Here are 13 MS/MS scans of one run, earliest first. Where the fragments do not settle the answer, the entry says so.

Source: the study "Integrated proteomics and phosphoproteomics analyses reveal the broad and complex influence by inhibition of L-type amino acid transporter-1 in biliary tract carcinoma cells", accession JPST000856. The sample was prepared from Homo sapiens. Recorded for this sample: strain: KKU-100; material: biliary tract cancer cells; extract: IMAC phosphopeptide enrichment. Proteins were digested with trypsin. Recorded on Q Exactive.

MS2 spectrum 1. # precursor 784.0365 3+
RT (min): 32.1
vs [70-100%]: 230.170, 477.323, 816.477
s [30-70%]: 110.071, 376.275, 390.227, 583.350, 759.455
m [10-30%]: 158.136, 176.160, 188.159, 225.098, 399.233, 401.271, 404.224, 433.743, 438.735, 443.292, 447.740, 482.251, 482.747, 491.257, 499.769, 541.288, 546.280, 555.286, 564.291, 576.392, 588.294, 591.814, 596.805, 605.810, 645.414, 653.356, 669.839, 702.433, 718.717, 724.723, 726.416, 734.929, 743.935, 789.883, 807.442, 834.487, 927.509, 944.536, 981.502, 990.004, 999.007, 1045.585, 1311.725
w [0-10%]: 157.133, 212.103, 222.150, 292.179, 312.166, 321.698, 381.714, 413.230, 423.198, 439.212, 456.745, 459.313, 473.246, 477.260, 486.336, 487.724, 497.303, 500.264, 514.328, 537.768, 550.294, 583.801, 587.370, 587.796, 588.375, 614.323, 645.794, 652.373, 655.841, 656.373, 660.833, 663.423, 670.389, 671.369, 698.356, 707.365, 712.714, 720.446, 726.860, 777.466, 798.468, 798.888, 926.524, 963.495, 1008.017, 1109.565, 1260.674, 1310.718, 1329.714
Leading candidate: [+229.1629]-GRAS[+79.9663]SHSSQTQGGGS[+79.9663]VTK[+229.1629]
Conf.: 0.60
Not ruled out: [+229.1629]-GRASSHS[+79.9663]SQTQGGGS[+79.9663]VTK[+229.1629] (0.25); [+229.1629]-GRASSHSS[+79.9663]QTQGGGS[+79.9663]VTK[+229.1629] (0.05)
From protein: Prelamin-A/C (LMNA, P02545) | Location: 400-417
Matched peaks, assuming the first: y1 = 376.275, y2 = 477.323, y3 = 576.392, b2 = 443.292, b2^2+ = 222.150, b3 = 514.328, y2-H2O = 459.313, y4-H3PO4 = 645.414, y5-H3PO4 = 702.433, y6-H3PO4 = 759.455, y7-H3PO4 = 816.477, y8-H3PO4 = 944.536, y9-H3PO4 = 1045.585, y11-H3PO4 = 1260.674, b3-NH3 = 497.303, b4-H3PO4 = 583.350, b4-H3PO4^2+ = 292.179, b5-H3PO4 = 670.389, b6-H3PO4 = 807.442, b6-H3PO4^2+ = 404.224, b7-H3PO4^2+ = 447.740, b7-H2O^2+ = 487.724, b8-H3PO4 = 981.502, b8-H3PO4^2+ = 491.257, b9-H3PO4 = 1109.565, b9-H3PO4^2+ = 555.286, b10-H3PO4^2+ = 605.810, b10-H2O^2+ = 645.794, b11-H3PO4^2+ = 669.839, b12-H3PO4^2+ = 698.356, b13-H3PO4^2+ = 726.860, a3 = 486.336, int(SH) = 225.098, immonium H = 110.071, cleaved tag = 230.170

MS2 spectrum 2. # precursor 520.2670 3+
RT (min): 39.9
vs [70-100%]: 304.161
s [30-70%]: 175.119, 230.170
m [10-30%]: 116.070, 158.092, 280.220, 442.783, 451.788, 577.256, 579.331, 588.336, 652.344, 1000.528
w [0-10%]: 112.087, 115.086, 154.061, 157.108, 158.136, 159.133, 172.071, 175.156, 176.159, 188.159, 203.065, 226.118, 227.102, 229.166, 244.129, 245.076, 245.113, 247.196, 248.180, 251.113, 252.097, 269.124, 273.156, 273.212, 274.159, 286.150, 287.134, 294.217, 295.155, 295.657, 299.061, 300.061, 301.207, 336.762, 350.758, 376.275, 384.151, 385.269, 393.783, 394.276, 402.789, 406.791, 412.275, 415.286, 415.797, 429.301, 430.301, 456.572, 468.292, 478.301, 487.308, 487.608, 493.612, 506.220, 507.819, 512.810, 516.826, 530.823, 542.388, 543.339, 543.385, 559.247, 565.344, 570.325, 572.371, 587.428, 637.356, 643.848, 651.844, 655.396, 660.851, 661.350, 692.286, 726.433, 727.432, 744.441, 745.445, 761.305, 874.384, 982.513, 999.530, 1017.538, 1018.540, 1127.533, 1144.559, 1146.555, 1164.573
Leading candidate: [+229.1629]-K[+229.1629]LS[+79.9663]DASDER
Conf.: 0.99
Mass error: -0.9 ppm | Intensity explained: 51% | From protein: Protein FAM91A1 (FAM91A1, Q658Y4) | Location: 669-677
Matched peaks: y1 = 175.119, y2 = 304.161, y4 = 506.220, y5 = 577.256, y6 = 692.286, b1 = 587.428, b1^2+ = 294.217, b2^2+ = 350.758, y1-H2O = 157.108, y1-NH3 = 158.092, y2-H2O = 286.150, y2-NH3 = 287.134, y5-H2O = 559.247, y7-H3PO4 = 761.305, y8-H3PO4 = 874.384, b3-H3PO4^2+ = 385.269, b4-H3PO4^2+ = 442.783, b5-H3PO4^2+ = 478.301, b7-H3PO4^2+ = 579.331, b8-H3PO4^2+ = 643.848, prec-H3PO4^3+ = 487.608, int(SD) = 203.065, int(DE) = 245.076, immonium R-NH3 = 112.087, cleaved tag = 230.170

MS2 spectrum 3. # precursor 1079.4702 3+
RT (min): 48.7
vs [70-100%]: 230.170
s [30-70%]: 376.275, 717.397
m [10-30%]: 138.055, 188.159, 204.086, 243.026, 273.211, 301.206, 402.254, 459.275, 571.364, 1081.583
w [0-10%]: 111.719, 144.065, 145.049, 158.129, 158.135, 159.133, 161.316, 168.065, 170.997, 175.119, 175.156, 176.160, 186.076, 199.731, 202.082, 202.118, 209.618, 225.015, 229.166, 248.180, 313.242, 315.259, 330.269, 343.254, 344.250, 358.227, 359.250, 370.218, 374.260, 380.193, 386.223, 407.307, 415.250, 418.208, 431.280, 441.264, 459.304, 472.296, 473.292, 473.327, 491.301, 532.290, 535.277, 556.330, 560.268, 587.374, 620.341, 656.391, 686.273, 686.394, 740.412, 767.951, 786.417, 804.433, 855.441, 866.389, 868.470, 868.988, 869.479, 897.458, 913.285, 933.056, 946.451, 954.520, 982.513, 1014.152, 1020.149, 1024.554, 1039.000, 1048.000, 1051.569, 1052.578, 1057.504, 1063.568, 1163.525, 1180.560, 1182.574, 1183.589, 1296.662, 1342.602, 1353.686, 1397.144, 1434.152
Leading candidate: [+229.1629]-ATGPPSQNSNIGTGRGS[+79.9663]EGDC[+57.0215]S[+79.9663]PEDK[+229.1629]
Conf.: 0.70
Not ruled out: [+229.1629]-ATGPPSQNSNIGT[+79.9663]GRGSEGDC[+57.0215]S[+79.9663]PEDK[+229.1629] (0.25)
From protein: G patch domain-containing protein 8 (GPATCH8, Q9UKJ3) | Location: 1060-1085
Matched peaks, assuming the first: y1 = 376.275, y2 = 491.301, y3 = 620.341, y4 = 717.397, b1 = 301.206, b2 = 402.254, b3 = 459.275, b4 = 556.330, b6 = 740.412, b7 = 868.470, b8 = 982.513, b10 = 1183.589, b11 = 1296.662, b12 = 1353.686, b17^2+ = 946.451, y1-NH3 = 359.250, y2-H2O = 473.292, y5-H3PO4 = 786.417, y5-H2O = 866.389, b3-H2O = 441.264, b17-H3PO4^2+ = 897.458, b20-H3PO4^2+ = 1048.000, a1 = 273.211, a2 = 374.260, a3 = 431.280, a8 = 954.520, cleaved tag = 230.170

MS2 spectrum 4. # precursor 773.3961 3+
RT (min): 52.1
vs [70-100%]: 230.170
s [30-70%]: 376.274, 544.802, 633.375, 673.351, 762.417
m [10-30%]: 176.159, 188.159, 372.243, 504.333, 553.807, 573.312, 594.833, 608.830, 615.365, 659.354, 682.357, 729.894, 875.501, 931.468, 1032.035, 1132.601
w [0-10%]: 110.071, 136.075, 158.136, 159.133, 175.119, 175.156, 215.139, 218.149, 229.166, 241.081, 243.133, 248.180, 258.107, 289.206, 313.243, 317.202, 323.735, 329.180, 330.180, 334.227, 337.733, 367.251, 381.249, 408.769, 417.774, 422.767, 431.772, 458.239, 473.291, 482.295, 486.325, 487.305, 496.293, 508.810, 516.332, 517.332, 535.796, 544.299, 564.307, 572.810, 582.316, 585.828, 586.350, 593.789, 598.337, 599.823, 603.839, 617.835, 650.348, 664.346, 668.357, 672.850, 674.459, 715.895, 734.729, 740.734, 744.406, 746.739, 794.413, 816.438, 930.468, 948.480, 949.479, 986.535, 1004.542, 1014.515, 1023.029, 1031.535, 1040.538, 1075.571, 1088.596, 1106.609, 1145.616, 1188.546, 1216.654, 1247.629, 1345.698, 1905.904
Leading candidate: [+229.1629]-SK[+229.1629]S[+79.9663]TEDGAELEEQK[+229.1629]
Conf.: 0.65
Not ruled out: [+229.1629]-SK[+229.1629]ST[+79.9663]EDGAELEEQK[+229.1629] (0.30)
From protein: Protein AHNAK2 (AHNAK2, Q8IVF2) | Location: 5712-5725
Matched peaks, assuming the first: y1 = 376.274, y2 = 504.333, y3 = 633.375, y4 = 762.417, y5 = 875.501, y6 = 1004.542, y7 = 1075.571, y8 = 1132.601, y9 = 1247.629, b1 = 317.202, b2 = 674.459, b2^2+ = 337.733, b6^2+ = 593.789, y2-H2O = 486.325, y2-NH3 = 487.305, y3-H2O = 615.365, y4-H2O = 744.406, y6-H2O = 986.535, b3-H3PO4^2+ = 372.243, b4-H3PO4^2+ = 422.767, b6-H3PO4 = 1088.596, b6-H3PO4^2+ = 544.802, b7-H3PO4 = 1145.616, b7-H3PO4^2+ = 573.312, b8-H3PO4 = 1216.654, b8-H3PO4^2+ = 608.830, b9-H3PO4 = 1345.698, b9-H3PO4^2+ = 673.351, b10-H3PO4^2+ = 729.894, b11-H3PO4^2+ = 794.413, a1 = 289.206, prec-H3PO4^3+ = 740.734, int(EL-CO) = 215.139, int(EL) = 243.133, int(EQ) = 258.107, cleaved tag = 230.170

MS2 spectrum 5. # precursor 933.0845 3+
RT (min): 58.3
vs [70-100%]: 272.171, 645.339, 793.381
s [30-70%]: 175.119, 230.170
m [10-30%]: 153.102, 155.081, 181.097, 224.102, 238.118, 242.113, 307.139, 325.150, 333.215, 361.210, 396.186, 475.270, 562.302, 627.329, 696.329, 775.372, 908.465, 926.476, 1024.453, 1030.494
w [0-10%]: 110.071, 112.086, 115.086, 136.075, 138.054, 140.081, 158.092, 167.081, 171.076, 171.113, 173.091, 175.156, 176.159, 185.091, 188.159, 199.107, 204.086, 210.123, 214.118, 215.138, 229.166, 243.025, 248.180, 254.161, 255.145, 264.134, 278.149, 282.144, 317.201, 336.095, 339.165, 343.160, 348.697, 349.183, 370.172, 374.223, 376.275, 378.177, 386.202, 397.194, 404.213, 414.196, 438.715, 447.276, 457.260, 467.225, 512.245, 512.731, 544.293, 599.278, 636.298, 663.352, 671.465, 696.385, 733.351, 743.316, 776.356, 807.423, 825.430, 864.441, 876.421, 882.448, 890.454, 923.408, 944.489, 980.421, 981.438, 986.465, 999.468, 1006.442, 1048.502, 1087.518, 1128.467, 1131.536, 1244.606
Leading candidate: [+229.1629]-SGTST[+79.9663]PTTPGSTAITPGT[+79.9663]PPSYSSR
Conf.: 0.75
Not ruled out: [+229.1629]-SGTST[+79.9663]PTTPGSTAIT[+79.9663]PGTPPSYSSR (0.05)
Matched peaks, assuming the first: y1 = 175.119, y3 = 349.183, y4 = 512.245, y5 = 599.278, y6 = 696.329, y7 = 793.381, y7^2+ = 397.194, y10 = 1128.467, b1 = 317.201, b2 = 374.223, b3 = 475.270, b4 = 562.302, b5 = 743.316, y1-NH3 = 158.092, y7-H2O = 775.372, y7-NH3 = 776.356, y8-H3PO4 = 876.421, y8-H3PO4^2+ = 438.715, y9-H3PO4^2+ = 467.225, y10-H3PO4 = 1030.494, y11-H3PO4 = 1131.536, b3-H2O = 457.260, b4-H2O = 544.293, b5-H3PO4 = 645.339, b7-H2O = 923.408, b8-H3PO4 = 944.489, b8-H2O = 1024.453, a3 = 447.276, int(PGS-H2O) = 224.102, int(PGS) = 242.113, int(PPS-H2O) = 264.134, int(PPS) = 282.144, int(PGT[+79.9663]) = 336.095, int(TPGS) = 343.160, int(PGSTA) = 414.196, immonium R-NH3 = 112.086, immonium Y = 136.075, cleaved tag = 230.170

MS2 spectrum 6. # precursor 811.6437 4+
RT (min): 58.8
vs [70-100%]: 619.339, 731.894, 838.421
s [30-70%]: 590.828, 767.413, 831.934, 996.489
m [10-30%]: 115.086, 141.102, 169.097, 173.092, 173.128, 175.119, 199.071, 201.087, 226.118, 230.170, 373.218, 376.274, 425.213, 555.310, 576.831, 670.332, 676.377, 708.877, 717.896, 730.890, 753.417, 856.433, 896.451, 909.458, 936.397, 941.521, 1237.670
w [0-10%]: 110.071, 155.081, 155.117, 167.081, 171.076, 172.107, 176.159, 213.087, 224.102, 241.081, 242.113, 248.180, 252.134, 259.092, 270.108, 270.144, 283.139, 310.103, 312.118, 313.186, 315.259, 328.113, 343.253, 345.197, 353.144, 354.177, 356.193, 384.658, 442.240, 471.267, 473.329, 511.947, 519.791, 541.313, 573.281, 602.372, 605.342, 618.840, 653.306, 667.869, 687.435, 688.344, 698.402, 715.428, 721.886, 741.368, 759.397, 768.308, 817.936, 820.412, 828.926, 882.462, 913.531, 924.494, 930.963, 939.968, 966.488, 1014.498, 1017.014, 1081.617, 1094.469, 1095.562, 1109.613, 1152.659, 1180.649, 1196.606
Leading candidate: [+229.1629]-ISREPEPAAGPQAEESATVSAPAPMS[+79.9663]PTR
Conf.: 0.99
Mass error: -0.8 ppm | Intensity explained: 70% | From protein: Sodium channel modifier 1 (SCNM1, Q9BWG6) | Location: 158-186
Matched peaks: y1 = 175.119, y3 = 373.218, y6 = 768.308, y6^2+ = 384.658, y8 = 936.397, y10 = 1094.469, b1 = 343.253, b4 = 715.428, b6 = 941.521, b6^2+ = 471.267, b7^2+ = 519.791, b8 = 1109.613, b8^2+ = 555.310, b9 = 1180.649, b9^2+ = 590.828, b10 = 1237.670, b10^2+ = 619.339, b11^2+ = 667.869, b12^2+ = 731.894, b13^2+ = 767.413, b14^2+ = 831.934, b15^2+ = 896.451, b16^2+ = 939.968, y3-NH3 = 356.193, y4-H3PO4 = 442.240, y5-H3PO4 = 573.281, y6-H3PO4 = 670.332, y7-H3PO4 = 741.368, y8-H3PO4 = 838.421, y9-H3PO4 = 909.458, y10-H3PO4 = 996.489, y11-H3PO4 = 1095.562, y12-H3PO4 = 1196.606, b4-NH3 = 698.402, b6-NH3 = 924.494, b16-H2O^2+ = 930.963, b17-H2O^2+ = 966.488, b18-H2O^2+ = 1017.014, a1 = 315.259, a4 = 687.435, a6 = 913.531, a8 = 1081.617, a9 = 1152.659, int(PA-CO) = 141.102, int(GP) = 155.081, int(PA) = 169.097, int(AT) = 173.092, int(AE) = 201.087, int(PQ) = 226.118, int(EE-H2O) = 241.081, int(EE) = 259.092, int(GPQ) = 283.139, int(AGPQ) = 354.177, cleaved tag = 230.170

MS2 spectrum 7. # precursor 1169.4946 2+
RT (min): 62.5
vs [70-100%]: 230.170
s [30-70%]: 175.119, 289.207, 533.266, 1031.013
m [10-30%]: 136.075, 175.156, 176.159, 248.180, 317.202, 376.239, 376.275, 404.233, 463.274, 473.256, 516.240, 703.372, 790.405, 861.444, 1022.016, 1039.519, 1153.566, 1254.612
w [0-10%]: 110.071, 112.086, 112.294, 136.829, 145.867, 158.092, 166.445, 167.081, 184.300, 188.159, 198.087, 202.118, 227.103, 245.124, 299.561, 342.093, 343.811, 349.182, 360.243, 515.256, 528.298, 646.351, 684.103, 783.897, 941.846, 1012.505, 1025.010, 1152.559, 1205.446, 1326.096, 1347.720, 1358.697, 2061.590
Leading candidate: [+229.1629]-SSS[+79.9663]M[+15.9949]S[+79.9663]SLTGAYASGIPSSSR
Conf.: 0.30
Not ruled out: [+229.1629]-SSS[+79.9663]M[+15.9949]SS[+79.9663]LTGAYASGIPSSSR (0.30); [+229.1629]-SSS[+79.9663]M[+15.9949]SSLT[+79.9663]GAYASGIPSSSR (0.20); [+229.1629]-SSSM[+15.9949]S[+79.9663]S[+79.9663]LTGAYASGIPSSSR (0.05)
From protein: Nuclear envelope pore membrane protein POM 121 (POM121, Q96HA1) | Location: 391-410
Matched peaks, assuming the first: y1 = 175.119, y3 = 349.182, y5 = 533.266, y6 = 646.351, y7 = 703.372, y8 = 790.405, y9 = 861.444, y12 = 1152.559, b1 = 317.202, b2 = 404.233, y1-NH3 = 158.092, y2-NH3 = 245.124, y5-H2O = 515.256, y5-NH3 = 516.240, b3-H3PO4 = 473.256, a1 = 289.207, a2 = 376.239, immonium R-NH3 = 112.086, immonium Y = 136.075, cleaved tag = 230.170, y12 M+1 = 1153.566

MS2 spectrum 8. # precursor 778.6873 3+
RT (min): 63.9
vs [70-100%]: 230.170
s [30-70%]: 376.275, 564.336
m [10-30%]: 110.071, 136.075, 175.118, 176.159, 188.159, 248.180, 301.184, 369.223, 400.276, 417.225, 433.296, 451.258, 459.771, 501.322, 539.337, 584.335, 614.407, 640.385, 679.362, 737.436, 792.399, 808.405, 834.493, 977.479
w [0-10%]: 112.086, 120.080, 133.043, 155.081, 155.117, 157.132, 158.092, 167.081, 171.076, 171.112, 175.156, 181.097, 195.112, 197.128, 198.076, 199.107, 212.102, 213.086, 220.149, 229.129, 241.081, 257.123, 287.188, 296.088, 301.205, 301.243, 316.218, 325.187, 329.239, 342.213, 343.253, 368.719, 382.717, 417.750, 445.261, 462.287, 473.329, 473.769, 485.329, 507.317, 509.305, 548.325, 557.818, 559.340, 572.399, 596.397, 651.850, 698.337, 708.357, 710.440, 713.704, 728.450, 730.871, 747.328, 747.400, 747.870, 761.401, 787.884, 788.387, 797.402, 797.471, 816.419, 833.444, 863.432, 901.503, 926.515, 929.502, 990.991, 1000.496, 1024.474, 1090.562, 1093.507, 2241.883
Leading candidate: [+229.1629]-TNRYS[+79.9663]IVS[+79.9663]SEEDGMK[+229.1629]
Conf.: 0.85
Not ruled out: [+229.1629]-TNRYS[+79.9663]IVSS[+79.9663]EEDGMK[+229.1629] (0.10)
Mass error: -0.7 ppm | Intensity explained: 37% | From protein: Inward rectifier potassium channel 2 (KCNJ2, P63252) | Location: 6-20
Matched peaks, assuming the first: y1 = 376.275, y2 = 507.317, y3 = 564.336, y4 = 679.362, y5 = 808.405, y7 = 1024.474, b2 = 445.261, b3^2+ = 301.184, b4^2+ = 382.717, y8-H3PO4 = 1093.507, b3-NH3 = 584.335, b4-NH3 = 747.400, b5-H3PO4 = 833.444, b5-H3PO4^2+ = 417.225, b6-H3PO4^2+ = 473.769, immonium R-NH3 = 112.086, immonium Y = 136.075, cleaved tag = 230.170

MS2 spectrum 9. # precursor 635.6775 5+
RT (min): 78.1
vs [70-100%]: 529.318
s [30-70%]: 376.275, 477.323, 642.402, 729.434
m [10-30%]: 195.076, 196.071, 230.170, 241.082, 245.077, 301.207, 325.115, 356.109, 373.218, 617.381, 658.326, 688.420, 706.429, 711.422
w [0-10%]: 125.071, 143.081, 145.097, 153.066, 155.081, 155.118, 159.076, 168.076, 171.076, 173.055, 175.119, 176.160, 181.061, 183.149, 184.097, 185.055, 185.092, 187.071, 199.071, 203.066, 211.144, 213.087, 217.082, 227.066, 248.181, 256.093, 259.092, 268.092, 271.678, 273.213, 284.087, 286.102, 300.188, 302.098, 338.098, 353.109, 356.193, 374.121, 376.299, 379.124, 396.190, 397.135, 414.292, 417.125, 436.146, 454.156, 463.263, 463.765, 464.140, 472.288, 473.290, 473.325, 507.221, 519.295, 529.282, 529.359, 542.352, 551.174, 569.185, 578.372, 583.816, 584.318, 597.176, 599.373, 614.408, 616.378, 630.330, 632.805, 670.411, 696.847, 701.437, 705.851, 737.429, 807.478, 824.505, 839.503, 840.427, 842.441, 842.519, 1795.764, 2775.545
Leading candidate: [+229.1629]-ALDISLS[+79.9663]S[+79.9663]GEEDEGDEEDSTAGTTK[+229.1629]
Conf.: 0.80
Matched peaks: y1 = 376.275, y2 = 477.323, y3 = 578.372, y5 = 706.429, y6 = 807.478, b1 = 301.207, b2 = 414.292, b3 = 529.318, b4 = 642.402, b5 = 729.434, b6 = 842.519, y4-H2O = 617.381, y5-H2O = 688.420, y15-NH3 = 1795.764, b5-H2O = 711.422, b6-H2O = 824.505, a1 = 273.213, a4 = 614.408, a5 = 701.437, int(GT) = 159.076, int(GD) = 173.055, int(DS-H2O) = 185.055, int(GE) = 187.071, int(DS) = 203.066, int(ED-CO) = 217.082, int(ED-H2O) = 227.066, int(EE-H2O) = 241.082, int(ED) = 245.077, int(EE) = 259.092, int(DEG-H2O) = 284.087, int(DEG) = 302.098, int(EED-H2O) = 356.109, int(EED) = 374.121, int(DEGD) = 417.125, cleaved tag = 230.170

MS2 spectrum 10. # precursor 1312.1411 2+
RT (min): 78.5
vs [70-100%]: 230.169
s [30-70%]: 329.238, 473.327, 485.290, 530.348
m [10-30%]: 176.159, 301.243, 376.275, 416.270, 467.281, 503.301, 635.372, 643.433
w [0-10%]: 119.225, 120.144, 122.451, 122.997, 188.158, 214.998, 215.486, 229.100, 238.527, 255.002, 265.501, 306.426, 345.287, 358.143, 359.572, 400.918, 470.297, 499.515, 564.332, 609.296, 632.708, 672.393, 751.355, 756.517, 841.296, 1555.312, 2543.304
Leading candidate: [+229.1629]-VSS[+79.9663]PAPMEGGEEEEELLGPK[+229.1629]
Conf.: 0.90
Mass error: +5.1 ppm | Intensity explained: 68% | From protein: AT-rich interactive domain-containing protein 1A (ARID1A, O14497) | Location: 1753-1772
Matched peaks: y1 = 376.275, y2 = 473.327, y3 = 530.348, y4 = 643.433, y5 = 756.517, b1 = 329.238, b2 = 416.270, b5 = 751.355, b3-H3PO4 = 485.290, a1 = 301.243, int(PM) = 229.100, int(PME) = 358.143, cleaved tag = 230.169

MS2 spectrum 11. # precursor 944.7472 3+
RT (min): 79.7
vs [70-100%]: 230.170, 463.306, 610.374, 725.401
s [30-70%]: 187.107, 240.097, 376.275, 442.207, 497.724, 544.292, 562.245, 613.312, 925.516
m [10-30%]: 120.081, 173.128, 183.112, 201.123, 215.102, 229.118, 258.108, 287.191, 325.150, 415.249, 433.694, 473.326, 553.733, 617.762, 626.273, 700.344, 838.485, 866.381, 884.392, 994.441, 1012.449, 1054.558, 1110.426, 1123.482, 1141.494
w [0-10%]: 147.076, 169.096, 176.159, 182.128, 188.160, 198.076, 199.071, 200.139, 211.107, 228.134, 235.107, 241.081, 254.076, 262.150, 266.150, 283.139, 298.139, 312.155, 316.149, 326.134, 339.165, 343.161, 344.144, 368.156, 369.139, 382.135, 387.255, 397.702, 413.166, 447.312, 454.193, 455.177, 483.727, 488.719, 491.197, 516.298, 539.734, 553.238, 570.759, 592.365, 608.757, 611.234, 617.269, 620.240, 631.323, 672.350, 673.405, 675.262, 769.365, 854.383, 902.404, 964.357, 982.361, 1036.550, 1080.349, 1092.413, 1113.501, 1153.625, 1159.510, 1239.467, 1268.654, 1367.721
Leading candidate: [+229.1629]-GQESS[+79.9663]S[+79.9663]DQEQVDVESIDFSK[+229.1629]
Conf.: 0.95
Not ruled out: [+229.1629]-GQES[+79.9663]SS[+79.9663]DQEQVDVESIDFSK[+229.1629] (0.05)
Mass error: +0.2 ppm | Intensity explained: 63% | From protein: Chromosome alignment-maintaining phosphoprotein 1 (CHAMP1, Q96JM3) | Location: 648-667
Matched peaks, assuming the first: y1 = 376.275, y2 = 463.306, y3 = 610.374, y4 = 725.401, y5 = 838.485, y6 = 925.516, y7 = 1054.558, y8 = 1153.625, y9 = 1268.654, y10 = 1367.721, b1 = 287.191, b2 = 415.249, b3 = 544.292, b4 = 631.323, b7 = 1080.349, y3-H2O = 592.365, y7-H2O = 1036.550, b4-H2O = 613.312, b5-H3PO4 = 700.344, b7-H3PO4 = 982.361, b8-H3PO4 = 1110.426, b9-H3PO4 = 1239.467, a2 = 387.255, a3 = 516.298, int(SI-CO) = 173.128, int(SI-H2O) = 183.112, int(VD-CO) = 187.107, int(QV-CO) = 200.139, int(SI) = 201.123, int(VE-H2O) = 211.107, int(VD) = 215.102, int(QV) = 228.134, int(VE) = 229.118, int(FS) = 235.107, int(QE-H2O) = 240.097, int(QE) = 258.108, int(VES-H2O) = 298.139, int(VES) = 316.149, int(DVE-H2O) = 326.134, int(QVD) = 343.161, int(DVE) = 344.144, immonium F = 120.081, cleaved tag = 230.170

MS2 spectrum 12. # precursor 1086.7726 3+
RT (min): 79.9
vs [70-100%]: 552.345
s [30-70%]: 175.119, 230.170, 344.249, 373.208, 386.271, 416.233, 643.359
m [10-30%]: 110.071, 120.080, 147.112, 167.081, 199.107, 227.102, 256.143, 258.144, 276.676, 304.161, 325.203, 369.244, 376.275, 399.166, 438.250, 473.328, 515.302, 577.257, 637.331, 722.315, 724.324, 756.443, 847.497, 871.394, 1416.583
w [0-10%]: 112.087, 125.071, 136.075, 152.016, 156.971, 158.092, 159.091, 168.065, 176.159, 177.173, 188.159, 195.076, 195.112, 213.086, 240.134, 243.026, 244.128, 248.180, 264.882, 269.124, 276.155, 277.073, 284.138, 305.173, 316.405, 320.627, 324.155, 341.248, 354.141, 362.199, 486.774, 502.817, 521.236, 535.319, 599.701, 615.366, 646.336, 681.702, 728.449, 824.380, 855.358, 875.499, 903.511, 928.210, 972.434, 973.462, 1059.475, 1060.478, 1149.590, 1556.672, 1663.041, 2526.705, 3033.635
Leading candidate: [+229.1629]-RPS[+79.9663]PPEPWDEEDGAS[+79.9663]C[+57.0215]STFFGSEER
Conf.: 0.90
Not ruled out: [+229.1629]-RPS[+79.9663]PPEPWDEEDGASC[+57.0215]S[+79.9663]TFFGSEER (0.05)
Mass error: +2.2 ppm | Intensity explained: 44% | From protein: PHD and RING finger domain-containing protein 1 (PHRF1, Q9P1Y6) | Location: 934-958
Matched peaks, assuming the first: y1 = 175.119, y2 = 304.161, y5 = 577.257, y6 = 724.324, y7 = 871.394, y8 = 972.434, y9 = 1059.475, b1 = 386.271, b6 = 973.462, y1-NH3 = 158.092, y9-H2O^2+ = 521.236, y13-H3PO4 = 1416.583, b3-H3PO4 = 552.345, b3-H3PO4^2+ = 276.676, b4-H3PO4^2+ = 325.203, b6-H3PO4 = 875.499, b6-H3PO4^2+ = 438.250, b7-H3PO4^2+ = 486.774, b9-H3PO4^2+ = 637.331, int(PPE) = 324.155, int(PWD) = 399.166, int(PPEPWD) = 722.315, immonium R-NH3 = 112.087, immonium F = 120.080, immonium W = 159.091, cleaved tag = 230.170, y9 M+1 = 1060.478

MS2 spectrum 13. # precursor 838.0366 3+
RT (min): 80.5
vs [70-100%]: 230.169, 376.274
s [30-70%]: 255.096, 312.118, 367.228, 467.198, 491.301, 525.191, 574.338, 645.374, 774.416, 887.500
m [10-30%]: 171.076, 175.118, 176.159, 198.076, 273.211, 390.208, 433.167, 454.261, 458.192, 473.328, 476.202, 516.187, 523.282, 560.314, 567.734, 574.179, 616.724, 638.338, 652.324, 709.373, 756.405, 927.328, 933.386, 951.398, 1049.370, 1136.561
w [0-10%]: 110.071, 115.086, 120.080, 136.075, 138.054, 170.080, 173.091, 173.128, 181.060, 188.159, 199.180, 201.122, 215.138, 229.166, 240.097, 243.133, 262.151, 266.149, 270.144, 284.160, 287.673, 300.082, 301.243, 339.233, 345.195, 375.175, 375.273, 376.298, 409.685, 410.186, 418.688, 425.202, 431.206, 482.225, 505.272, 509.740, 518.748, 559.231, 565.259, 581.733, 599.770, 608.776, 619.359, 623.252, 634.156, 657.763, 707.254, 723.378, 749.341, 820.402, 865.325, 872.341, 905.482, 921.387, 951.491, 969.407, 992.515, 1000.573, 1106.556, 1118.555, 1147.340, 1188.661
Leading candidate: [+229.1629]-HSS[+79.9663]EDS[+79.9663]DITSLIEAM[+15.9949]DK[+229.1629]
Conf.: 0.95
Mass error: -0.6 ppm | Intensity explained: 48% | From protein: Transmembrane protein 131 (TMEM131, Q92545) | Location: 1340-1356
Matched peaks: y1 = 376.274, y2 = 491.301, y3 = 638.338, y4 = 709.373, y6 = 951.491, b1 = 367.228, b2 = 454.261, b5 = 865.325, b5^2+ = 433.167, b7 = 1147.340, b7^2+ = 574.179, y3-CH4SO = 574.338, y4-CH4SO = 645.374, y5-CH4SO = 774.416, y5-H2O = 820.402, y6-CH4SO = 887.500, y9-CH4SO = 1188.661, b3-H3PO4 = 523.282, b4-H3PO4 = 652.324, b7-H3PO4 = 1049.370, b7-H3PO4^2+ = 525.191, b8-H3PO4^2+ = 581.733, a1 = 339.233, immonium H = 110.071, cleaved tag = 230.169